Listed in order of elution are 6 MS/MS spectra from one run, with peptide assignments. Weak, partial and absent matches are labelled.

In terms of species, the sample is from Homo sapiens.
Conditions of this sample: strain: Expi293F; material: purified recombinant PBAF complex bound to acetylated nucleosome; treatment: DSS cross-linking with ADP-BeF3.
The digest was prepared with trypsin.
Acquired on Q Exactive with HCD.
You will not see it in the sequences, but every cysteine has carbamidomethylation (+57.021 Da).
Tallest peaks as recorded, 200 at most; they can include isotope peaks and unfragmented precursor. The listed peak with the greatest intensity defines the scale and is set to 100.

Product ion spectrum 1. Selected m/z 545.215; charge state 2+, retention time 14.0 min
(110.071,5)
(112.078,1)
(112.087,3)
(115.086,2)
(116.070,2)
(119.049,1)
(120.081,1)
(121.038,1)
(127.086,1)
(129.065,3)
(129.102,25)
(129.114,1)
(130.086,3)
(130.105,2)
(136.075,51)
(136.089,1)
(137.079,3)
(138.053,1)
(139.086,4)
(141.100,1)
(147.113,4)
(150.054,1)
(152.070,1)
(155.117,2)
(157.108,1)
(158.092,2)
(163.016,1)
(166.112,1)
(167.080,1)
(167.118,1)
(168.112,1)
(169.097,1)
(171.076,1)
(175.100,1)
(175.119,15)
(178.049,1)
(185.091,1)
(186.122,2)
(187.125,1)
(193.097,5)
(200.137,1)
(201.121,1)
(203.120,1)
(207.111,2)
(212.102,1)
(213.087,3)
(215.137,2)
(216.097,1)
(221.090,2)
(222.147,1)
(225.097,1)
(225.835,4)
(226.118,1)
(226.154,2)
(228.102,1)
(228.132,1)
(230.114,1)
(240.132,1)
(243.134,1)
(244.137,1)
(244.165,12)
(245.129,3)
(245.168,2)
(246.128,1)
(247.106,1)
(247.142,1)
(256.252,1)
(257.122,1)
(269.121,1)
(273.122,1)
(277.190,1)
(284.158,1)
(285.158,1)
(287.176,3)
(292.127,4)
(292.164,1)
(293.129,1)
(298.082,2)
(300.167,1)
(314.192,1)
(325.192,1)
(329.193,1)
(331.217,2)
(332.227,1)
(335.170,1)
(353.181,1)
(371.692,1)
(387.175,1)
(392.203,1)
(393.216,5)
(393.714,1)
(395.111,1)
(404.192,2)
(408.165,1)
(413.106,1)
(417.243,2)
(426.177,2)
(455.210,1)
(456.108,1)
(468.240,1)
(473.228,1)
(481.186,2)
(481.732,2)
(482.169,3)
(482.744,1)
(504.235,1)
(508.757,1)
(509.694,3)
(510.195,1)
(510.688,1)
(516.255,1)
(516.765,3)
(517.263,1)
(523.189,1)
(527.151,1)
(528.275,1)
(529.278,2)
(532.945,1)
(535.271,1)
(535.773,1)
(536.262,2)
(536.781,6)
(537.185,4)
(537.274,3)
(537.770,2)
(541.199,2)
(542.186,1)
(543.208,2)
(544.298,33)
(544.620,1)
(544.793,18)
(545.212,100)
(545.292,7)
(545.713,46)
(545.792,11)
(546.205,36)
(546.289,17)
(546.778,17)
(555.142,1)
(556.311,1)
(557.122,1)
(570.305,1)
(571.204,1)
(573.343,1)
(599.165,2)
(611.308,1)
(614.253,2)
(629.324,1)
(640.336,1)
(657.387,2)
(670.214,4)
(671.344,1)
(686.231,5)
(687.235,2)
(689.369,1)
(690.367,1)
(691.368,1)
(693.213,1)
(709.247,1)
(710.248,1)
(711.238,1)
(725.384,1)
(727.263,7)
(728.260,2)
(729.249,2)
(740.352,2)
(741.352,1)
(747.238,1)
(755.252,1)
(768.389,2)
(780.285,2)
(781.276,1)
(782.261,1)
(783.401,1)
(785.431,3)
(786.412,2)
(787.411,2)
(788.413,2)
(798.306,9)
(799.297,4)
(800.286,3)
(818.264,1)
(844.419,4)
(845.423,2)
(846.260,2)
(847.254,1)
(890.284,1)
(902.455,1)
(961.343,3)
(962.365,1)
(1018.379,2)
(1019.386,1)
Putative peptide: AGYAGEDCPK with a sodium ion in place of a proton (+21.982 Da) (unlocalised) (fairly confident)
Precursor neutral mass: 1088.415 Da
Ions assigned:
129.065: b2
129.102: y1-H2O
130.086: y1-NH3
130.105: y1-H2O M+1
136.075: immonium Y
137.079: immonium Y M+1
147.113: y1
226.154: y2-H2O
244.165: y2
245.168: y2 M+1
292.127: b3
293.129: b3 M+1
395.111: internal AGED[Cation:Na]
404.192: y3
481.186: y8++
509.694: y9++
510.195: y9++ M+1
523.189: y4-H2O
541.199: y4
545.212: precursor++
545.713: precursor++ M+1
686.231: b7
687.235: b7 M+1
709.247: y6-H2O
710.248: y6-H2O M+1
727.263: y6
728.260: y6 M+1
780.285: y7-H2O
781.276: y7-NH3
798.306: y7
818.264: a8
846.260: b8
961.343: y8
1018.379: y9
1019.386: y9 M+1

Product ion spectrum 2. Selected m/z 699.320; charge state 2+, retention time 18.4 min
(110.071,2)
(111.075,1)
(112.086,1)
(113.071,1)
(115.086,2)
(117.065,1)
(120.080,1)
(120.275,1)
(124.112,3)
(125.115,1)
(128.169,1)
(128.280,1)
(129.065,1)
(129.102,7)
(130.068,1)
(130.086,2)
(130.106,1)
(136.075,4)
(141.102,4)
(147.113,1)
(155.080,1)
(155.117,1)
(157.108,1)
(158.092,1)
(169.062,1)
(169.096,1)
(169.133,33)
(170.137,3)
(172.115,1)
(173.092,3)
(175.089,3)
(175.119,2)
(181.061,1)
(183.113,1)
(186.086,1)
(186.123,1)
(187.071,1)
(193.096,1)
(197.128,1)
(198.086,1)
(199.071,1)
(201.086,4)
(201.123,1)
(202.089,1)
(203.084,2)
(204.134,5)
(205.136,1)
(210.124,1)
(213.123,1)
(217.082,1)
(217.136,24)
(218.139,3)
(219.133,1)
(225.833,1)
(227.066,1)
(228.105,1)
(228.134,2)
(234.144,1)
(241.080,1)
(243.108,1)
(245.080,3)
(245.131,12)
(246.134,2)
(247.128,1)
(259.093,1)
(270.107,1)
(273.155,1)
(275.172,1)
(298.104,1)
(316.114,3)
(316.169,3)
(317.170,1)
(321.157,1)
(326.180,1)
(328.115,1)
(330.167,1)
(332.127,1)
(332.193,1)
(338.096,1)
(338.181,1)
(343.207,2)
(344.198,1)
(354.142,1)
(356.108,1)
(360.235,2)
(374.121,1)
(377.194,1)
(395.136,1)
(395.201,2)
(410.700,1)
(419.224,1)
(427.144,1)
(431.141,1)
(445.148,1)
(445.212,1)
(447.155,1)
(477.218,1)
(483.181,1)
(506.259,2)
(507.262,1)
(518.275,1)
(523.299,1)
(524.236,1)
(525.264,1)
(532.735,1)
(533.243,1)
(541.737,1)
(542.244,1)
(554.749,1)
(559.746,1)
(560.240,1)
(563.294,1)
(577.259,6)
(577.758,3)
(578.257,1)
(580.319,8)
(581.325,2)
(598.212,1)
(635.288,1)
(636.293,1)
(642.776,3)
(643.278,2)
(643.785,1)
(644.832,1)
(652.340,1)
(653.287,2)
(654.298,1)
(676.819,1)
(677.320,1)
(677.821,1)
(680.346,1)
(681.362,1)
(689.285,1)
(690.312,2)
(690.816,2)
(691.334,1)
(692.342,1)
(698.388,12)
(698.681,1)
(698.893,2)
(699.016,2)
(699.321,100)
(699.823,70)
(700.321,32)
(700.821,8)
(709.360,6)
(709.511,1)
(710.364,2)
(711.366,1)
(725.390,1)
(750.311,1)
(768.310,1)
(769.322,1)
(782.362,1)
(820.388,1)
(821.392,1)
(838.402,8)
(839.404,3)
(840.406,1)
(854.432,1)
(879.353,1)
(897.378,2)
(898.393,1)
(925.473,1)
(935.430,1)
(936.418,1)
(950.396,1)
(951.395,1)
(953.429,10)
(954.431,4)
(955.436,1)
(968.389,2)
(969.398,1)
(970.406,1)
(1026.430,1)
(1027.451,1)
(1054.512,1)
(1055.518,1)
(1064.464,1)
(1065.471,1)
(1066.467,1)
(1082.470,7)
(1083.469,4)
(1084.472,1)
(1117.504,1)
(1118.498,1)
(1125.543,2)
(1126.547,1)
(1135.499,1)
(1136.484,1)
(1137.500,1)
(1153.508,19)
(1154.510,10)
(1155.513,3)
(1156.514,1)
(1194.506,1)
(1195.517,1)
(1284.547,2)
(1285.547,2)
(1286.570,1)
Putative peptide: no confident match
Precursor neutral mass: 1396.625 Da

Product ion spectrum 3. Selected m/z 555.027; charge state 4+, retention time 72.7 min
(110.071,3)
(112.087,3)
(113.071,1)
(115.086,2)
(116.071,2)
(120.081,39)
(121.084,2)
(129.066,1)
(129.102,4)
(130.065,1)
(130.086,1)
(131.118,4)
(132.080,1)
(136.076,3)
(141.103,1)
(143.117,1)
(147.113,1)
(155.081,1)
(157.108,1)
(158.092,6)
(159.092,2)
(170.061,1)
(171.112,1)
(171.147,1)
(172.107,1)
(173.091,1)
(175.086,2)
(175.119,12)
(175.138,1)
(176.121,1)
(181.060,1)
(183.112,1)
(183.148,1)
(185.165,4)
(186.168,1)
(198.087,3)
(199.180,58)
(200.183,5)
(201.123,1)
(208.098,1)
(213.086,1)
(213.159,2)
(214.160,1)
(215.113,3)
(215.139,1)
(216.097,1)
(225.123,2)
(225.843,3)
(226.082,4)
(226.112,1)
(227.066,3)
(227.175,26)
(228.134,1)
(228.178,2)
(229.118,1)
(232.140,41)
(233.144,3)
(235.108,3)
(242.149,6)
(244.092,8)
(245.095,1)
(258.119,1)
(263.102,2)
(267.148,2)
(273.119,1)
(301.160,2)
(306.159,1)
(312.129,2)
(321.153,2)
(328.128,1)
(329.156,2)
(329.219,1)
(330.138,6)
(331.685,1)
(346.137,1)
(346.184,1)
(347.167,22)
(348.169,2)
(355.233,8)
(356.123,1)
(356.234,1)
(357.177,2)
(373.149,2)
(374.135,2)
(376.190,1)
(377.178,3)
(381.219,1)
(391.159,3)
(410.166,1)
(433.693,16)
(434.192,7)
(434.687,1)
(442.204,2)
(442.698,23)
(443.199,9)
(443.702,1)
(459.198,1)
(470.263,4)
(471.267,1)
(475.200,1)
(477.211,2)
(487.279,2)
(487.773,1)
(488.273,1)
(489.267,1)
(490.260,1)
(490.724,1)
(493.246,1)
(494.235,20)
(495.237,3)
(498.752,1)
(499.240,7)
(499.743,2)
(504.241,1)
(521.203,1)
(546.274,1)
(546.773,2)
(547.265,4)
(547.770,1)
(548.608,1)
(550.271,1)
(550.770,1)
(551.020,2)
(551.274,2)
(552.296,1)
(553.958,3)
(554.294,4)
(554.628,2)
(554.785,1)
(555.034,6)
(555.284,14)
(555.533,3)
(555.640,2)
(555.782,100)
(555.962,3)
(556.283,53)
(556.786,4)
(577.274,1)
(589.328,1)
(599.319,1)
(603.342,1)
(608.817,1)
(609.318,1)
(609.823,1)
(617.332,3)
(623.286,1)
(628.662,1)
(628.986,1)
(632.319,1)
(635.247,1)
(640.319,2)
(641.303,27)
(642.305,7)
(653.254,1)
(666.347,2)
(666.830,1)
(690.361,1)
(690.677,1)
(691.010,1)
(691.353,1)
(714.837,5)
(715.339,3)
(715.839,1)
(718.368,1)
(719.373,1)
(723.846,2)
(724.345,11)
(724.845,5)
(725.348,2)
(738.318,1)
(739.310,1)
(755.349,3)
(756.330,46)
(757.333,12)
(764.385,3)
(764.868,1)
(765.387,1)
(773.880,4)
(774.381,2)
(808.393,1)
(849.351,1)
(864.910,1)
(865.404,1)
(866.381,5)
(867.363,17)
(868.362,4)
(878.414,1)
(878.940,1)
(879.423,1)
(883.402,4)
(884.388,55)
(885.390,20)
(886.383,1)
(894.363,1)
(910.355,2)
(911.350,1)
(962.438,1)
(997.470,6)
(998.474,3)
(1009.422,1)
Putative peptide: FWKDIVD[Dehydrated]DNEVRDLISDR (doubtful); else FWKDIVDD[Dehydrated]NEVRDLISDR (doubtful)
Precursor neutral mass: 2216.079 Da
Ions assigned under the best match:
112.087: immonium R-NH3
120.081: immonium F
121.084: immonium F M+1
157.108: y1-H2O
158.092: y1-NH3
159.092: immonium W
175.119: y1
176.121: y1 M+1
273.119: y2-NH3
306.159: a2
377.178: y3
487.279: y8++
490.260: y4
550.770: precursor-NH3++++
551.020: precursor-NH3++++ M+1
551.274: precursor-NH3++++ M+2
577.274: b4
603.342: y5
608.817: y10++
609.318: y10++ M+1
609.823: y10++ M+2
628.662: y16+++
690.361: b5
690.677: y17+++
691.010: y17+++ M+1
714.837: y12++
715.339: y12++ M+1
715.839: y12++ M+2
718.368: y6
719.373: y6 M+1
878.414: y15++

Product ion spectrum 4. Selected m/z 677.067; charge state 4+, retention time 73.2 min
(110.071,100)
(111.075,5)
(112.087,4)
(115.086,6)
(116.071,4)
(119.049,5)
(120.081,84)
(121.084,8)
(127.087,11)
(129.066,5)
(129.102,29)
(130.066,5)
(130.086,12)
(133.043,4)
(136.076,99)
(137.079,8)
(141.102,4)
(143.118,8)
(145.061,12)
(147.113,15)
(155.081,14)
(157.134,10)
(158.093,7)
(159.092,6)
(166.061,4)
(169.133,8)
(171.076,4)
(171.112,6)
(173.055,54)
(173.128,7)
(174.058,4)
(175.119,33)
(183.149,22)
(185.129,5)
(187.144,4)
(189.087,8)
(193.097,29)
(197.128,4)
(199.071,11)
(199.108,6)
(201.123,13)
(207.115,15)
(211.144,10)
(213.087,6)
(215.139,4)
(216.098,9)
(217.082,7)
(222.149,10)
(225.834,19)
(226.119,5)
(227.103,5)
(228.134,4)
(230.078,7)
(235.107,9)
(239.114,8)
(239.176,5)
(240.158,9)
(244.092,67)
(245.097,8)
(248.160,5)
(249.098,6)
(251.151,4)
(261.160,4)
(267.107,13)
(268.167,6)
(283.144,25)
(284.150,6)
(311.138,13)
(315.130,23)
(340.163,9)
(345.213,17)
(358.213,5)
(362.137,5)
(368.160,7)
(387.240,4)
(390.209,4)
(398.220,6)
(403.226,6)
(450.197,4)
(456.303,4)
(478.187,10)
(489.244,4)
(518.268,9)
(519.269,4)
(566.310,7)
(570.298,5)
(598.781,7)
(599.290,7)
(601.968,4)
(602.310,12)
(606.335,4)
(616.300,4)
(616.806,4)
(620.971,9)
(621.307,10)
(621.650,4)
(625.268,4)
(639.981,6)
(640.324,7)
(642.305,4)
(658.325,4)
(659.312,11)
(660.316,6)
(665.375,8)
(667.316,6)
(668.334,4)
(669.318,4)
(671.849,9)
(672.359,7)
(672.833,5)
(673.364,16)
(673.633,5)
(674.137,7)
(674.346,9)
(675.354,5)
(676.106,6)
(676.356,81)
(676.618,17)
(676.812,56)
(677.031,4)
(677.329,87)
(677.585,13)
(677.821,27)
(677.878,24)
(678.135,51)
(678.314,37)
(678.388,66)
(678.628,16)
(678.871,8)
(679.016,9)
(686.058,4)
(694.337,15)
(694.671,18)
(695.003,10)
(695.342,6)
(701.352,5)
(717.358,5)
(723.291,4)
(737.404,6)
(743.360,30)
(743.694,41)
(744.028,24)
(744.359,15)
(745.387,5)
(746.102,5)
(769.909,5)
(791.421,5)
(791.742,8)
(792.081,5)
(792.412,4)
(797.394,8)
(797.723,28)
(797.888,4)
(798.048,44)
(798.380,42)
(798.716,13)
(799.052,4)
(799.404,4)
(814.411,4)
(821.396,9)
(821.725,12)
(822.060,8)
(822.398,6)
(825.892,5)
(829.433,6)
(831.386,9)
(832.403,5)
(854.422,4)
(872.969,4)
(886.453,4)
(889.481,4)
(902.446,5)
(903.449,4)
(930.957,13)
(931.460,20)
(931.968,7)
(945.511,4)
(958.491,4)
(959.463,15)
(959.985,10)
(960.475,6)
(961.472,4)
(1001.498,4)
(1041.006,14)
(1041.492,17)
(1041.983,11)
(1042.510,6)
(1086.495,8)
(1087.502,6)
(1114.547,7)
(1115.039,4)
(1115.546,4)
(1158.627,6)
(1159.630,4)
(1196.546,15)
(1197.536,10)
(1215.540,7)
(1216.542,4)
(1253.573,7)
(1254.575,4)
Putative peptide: unknown
Precursor neutral mass: 2704.239 Da

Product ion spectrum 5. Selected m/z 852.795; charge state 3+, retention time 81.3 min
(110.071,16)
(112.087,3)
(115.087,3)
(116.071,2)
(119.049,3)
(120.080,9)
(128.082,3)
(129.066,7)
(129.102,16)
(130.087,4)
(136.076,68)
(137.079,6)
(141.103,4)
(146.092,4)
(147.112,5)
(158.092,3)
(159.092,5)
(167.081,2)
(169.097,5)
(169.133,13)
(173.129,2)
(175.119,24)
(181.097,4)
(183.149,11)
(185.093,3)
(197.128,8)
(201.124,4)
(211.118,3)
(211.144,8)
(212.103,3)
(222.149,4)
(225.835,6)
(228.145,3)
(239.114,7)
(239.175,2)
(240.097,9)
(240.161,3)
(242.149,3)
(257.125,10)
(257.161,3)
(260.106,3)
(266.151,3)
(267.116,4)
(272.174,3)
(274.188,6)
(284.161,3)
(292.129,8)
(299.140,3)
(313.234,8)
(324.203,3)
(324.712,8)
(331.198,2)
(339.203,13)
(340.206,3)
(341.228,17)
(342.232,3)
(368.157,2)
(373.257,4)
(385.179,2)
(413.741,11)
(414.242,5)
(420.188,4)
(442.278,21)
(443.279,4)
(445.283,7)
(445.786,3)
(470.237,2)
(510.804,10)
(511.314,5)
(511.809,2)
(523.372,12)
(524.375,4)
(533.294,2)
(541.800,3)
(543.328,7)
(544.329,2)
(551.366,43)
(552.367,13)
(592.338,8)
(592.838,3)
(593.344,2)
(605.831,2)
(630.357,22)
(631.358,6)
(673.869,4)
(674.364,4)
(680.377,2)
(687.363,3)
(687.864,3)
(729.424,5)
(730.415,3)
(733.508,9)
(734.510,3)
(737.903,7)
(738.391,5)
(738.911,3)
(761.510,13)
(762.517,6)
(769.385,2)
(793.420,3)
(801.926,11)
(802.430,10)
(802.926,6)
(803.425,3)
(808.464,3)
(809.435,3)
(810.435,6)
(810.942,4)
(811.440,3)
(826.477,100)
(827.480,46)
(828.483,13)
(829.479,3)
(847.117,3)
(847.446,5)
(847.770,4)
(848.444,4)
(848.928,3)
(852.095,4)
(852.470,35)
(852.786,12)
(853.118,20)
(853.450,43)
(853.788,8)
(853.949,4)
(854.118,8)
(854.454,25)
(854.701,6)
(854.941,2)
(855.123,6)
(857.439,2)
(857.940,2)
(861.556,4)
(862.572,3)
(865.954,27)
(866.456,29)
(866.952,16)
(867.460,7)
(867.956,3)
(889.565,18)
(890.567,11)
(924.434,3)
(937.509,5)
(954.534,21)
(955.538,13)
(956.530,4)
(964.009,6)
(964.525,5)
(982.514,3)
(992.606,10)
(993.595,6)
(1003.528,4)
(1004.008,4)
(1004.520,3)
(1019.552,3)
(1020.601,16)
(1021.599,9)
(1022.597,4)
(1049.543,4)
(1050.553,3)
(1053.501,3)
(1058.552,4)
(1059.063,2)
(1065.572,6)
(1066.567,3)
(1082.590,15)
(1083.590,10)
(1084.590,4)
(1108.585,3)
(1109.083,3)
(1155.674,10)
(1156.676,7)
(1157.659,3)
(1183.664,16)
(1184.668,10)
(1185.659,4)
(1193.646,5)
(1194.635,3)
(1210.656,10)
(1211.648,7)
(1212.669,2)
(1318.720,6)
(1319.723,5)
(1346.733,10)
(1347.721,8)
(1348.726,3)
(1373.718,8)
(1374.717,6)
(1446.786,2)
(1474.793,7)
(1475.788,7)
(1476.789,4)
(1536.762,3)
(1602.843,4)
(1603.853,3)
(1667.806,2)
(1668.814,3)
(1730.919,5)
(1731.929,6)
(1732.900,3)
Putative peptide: RAIPLPIQMYYQQQPVSTS[Dehydrated]VVR (fairly confident)
Formula: C116H186N32O31S; Bonds covered: 19 of 21; Protein's organism: Homo sapiens; Precursor neutral mass: 2555.363 Da
Ions assigned:
112.087: immonium R-NH3
136.076: immonium Y
137.079: immonium Y M+1
141.103: internal S[Dehydrated]V-CO
158.092: y1-NH3
169.097: internal S[Dehydrated]V
169.133: internal PV-CO
175.119: y1
183.149: internal IP-CO
197.128: internal PV
211.118: b2-NH3
211.144: internal IP
228.145: b2
242.149: internal IQ
257.125: internal QQ
257.161: y2-NH3
260.106: internal QM
266.151: internal PVS-H2O
274.188: y2
284.161: internal PVS
292.129: internal YQ
313.234: a3
324.203: b3-NH3
324.712: b6++
339.203: internal PIQ
340.206: internal PIQ M+1
341.228: b3
342.232: b3 M+1
373.257: y3
413.741: y8++
414.242: y8++ M+1
420.188: internal YQQ
442.278: y4
443.279: y4 M+1
445.283: b8++
445.786: b8++ M+1
510.804: b9++
523.372: a5
524.375: a5 M+1
533.294: y10-NH3++
541.800: y10++
543.328: y5
544.329: y5 M+1
551.366: b5
552.367: b5 M+1
592.338: b10++
592.838: b10++ M+1
593.344: b10++ M+2
605.831: y11++
630.357: y6
631.358: y6 M+1
673.869: b11++
680.377: internal PLPIQM
687.363: y12++
687.864: y12++ M+1
729.424: y7
733.508: a7
734.510: a7 M+1
737.903: b12++
761.510: b7
762.517: b7 M+1
793.420: b13-NH3++
801.926: b13++
802.430: b13++ M+1
802.926: b13++ M+2
803.425: b13++ M+3
808.464: y8-H2O
826.477: y8
827.480: y8 M+1
828.483: y8 M+2
847.117: precursor-NH3+++
847.446: precursor-NH3+++ M+1
857.439: b14-NH3++
857.940: b14-NH3++ M+1
865.954: b14++
866.456: b14++ M+1
866.952: b14++ M+2
867.460: b14++ M+3
889.565: b8
890.567: b8 M+1
937.509: y9-NH3
954.534: y9
955.538: y9 M+1
964.009: b16++
992.606: a9
1020.601: b9
1021.599: b9 M+1
1022.597: b9 M+2
1049.543: b18-NH3++
1065.572: y10-NH3
1066.567: y10-NH3 M+1
1082.590: y10
1083.590: y10 M+1
1084.590: y10 M+2
1108.585: y19++
1109.083: y19++ M+1
1155.674: a10
1156.676: a10 M+1
1183.664: b10
1184.668: b10 M+1
1210.656: y11
1346.733: b11
1373.718: y12
1374.717: y12 M+1
1446.786: a12
1474.793: b12
1475.788: b12 M+1
1476.789: b12 M+2
1536.762: y13
1602.843: b13
1603.853: b13 M+1
1667.806: y14
1668.814: y14 M+1
1730.919: b14
1731.929: b14 M+1

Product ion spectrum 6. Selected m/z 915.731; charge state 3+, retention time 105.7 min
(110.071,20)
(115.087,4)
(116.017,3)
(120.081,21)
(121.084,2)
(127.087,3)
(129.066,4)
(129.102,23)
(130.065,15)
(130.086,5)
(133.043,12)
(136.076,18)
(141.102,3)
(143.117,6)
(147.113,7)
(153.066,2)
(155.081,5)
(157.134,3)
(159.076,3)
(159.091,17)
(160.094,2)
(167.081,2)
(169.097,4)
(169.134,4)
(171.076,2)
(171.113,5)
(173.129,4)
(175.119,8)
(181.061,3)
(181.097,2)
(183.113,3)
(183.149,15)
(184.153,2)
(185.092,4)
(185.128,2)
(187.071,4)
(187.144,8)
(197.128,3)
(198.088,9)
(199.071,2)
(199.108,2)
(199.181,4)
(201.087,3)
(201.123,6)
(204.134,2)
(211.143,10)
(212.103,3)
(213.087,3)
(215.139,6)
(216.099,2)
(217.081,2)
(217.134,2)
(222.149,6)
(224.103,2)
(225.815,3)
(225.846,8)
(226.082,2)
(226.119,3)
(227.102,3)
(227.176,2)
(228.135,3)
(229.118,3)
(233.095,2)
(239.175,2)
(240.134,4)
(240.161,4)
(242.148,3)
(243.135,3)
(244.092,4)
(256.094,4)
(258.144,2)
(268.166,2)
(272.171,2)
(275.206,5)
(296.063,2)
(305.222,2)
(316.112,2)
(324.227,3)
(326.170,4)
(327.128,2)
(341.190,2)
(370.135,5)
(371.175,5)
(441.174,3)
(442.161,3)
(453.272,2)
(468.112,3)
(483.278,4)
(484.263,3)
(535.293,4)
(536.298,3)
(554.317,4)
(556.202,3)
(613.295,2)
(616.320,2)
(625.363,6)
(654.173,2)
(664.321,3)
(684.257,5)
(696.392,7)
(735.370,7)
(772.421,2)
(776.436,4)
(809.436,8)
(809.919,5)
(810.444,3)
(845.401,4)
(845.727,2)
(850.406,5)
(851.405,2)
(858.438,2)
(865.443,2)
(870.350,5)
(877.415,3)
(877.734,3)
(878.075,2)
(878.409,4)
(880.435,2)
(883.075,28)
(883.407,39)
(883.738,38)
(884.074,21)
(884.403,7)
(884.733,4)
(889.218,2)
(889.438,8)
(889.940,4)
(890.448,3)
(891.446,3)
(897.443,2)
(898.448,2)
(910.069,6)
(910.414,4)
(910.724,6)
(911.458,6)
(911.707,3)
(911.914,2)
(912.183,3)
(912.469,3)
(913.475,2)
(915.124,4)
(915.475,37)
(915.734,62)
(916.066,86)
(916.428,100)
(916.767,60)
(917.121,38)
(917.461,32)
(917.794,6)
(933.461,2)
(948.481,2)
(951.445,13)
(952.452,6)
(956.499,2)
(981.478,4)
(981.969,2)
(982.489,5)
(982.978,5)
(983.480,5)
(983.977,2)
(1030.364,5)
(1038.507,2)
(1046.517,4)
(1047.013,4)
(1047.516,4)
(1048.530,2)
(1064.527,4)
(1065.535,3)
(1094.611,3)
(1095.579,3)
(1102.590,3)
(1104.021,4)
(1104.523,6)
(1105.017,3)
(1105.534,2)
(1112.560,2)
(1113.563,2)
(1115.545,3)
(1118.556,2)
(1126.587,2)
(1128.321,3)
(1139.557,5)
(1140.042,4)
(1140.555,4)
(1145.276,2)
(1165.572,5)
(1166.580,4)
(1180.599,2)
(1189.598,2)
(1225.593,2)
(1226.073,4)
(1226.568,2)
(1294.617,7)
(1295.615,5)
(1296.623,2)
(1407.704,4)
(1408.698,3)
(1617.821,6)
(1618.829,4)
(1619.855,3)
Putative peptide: NT[Phospho]GDADQWCPLLETLTDAEMEKK (fairly confident)
Formula: C112H178N29O45PS2; Bonds covered: 18 of 22; Protein's organism: Homo sapiens; Precursor neutral mass: 2744.171 Da
Ions assigned:
129.102: y1-H2O
130.086: y1-NH3
133.043: immonium C(cam)
147.113: y1
159.091: immonium W
160.094: immonium W M+1
198.088: b2-H3PO4
244.092: internal GDA
275.206: y2
296.063: b2
316.112: internal DAE
324.227: internal PLL
370.135: b4-H3PO4
371.175: internal CPL
441.174: b5-H3PO4
453.272: internal PLLE
468.112: b4
535.293: y4
536.298: y4 M+1
554.317: internal PLLET
556.202: b6-H3PO4
654.173: b6
664.321: y5
684.257: b7-H3PO4
735.370: y6
809.436: y14++
850.406: y7
851.405: y7 M+1
870.350: b8-H3PO4
880.435: y15-H2O++
883.075: precursor-H3PO4+++
883.407: precursor-H3PO4+++ M+1
883.738: precursor-H3PO4+++ M+2
884.074: precursor-H3PO4+++ M+3
889.438: y15++
889.940: y15++ M+1
890.448: y15++ M+2
910.069: precursor-NH3+++
915.734: precursor+++
916.066: precursor+++ M+1
951.445: y8
952.452: y8 M+1
982.489: y16++
1030.364: b9-H3PO4
1046.517: y17++
1047.013: y17++ M+1
1047.516: y17++ M+2
1064.527: y9
1065.535: y9 M+1
1104.021: y18++
1104.523: y18++ M+1
1105.017: y18++ M+2
1139.557: y19++
1165.572: y10
1166.580: y10 M+1
1294.617: y11
1295.615: y11 M+1
1296.623: y11 M+2
1407.704: y12
1408.698: y12 M+1
1617.821: y14
1618.829: y14 M+1